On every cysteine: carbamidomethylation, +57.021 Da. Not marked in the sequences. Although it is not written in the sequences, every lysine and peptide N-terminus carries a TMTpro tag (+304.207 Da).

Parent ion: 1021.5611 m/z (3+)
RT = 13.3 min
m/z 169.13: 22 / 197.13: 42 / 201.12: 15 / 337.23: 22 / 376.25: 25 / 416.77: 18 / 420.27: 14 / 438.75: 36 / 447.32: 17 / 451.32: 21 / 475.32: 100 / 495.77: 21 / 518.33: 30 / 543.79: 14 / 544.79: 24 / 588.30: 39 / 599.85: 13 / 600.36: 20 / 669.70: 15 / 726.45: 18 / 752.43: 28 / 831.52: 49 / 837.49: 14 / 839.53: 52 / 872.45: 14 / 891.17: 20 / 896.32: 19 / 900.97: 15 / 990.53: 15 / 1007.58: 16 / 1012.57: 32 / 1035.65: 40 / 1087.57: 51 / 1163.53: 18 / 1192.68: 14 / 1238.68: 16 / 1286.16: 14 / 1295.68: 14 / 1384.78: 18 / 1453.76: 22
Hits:
1. AVPPGLPVYLDLCYIPNHSNSK, 0.90
Modified residues: only the fixed ones; Precursor error: +1.9 ppm; Intensity explained: 51%; Cleavages seen: 9 of 21; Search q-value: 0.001; From protein: Microtubule-associated protein 1B (MAP1B, P46821); Observed mass: 3061.661 Da
Identified fragments:
m/z 169.13: 22 "internal-VP-CO" / 197.13: 42 "internal-VP" / 201.12: 15 "unknown" / 337.23: 22 "unknown" / 376.25: 25 "b1" / 416.77: 18 "unknown" / 420.27: 14 "unknown" / 438.75: 36 "y5++" / 447.32: 17 "a2" / 451.32: 21 "y1" / 475.32: 100 "b2" / 495.77: 21 "y6++" / 518.33: 30 "unknown" / 543.79: 14 "unknown" / 544.79: 24 "unknown" / 588.30: 39 "internal-PVYLD" / 599.85: 13 "unknown" / 600.36: 20 "unknown" / 669.70: 15 "unknown" / 726.45: 18 "b5" / 752.43: 28 "unknown" / 831.52: 49 "unknown" / 837.49: 14 "unknown" / 839.53: 52 "b6" / 872.45: 14 "unknown" / 891.17: 20 "unknown" / 896.32: 19 "unknown" / 900.97: 15 "unknown" / 990.53: 15 "y6" / 1007.58: 16 "unknown" / 1012.57: 32 "unknown" / 1035.65: 40 "b8" / 1087.57: 51 "y7" / 1163.53: 18 "unknown" / 1192.68: 14 "unknown" / 1238.68: 16 "unknown" / 1286.16: 14 "y20-NH3++" / 1295.68: 14 "unknown" / 1384.78: 18 "unknown" / 1453.76: 22 "unknown"

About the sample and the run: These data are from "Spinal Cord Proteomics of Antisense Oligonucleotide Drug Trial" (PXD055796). Material from Homo sapiens was analysed. Sample conditions: run type: fraction series; material: spinal cord tissue; extract: high-pH reversed-phase peptide fraction; fraction: 28. Cleaved with trypsin. Acquisition details: instrument Orbitrap Astral, fragmentation HCD.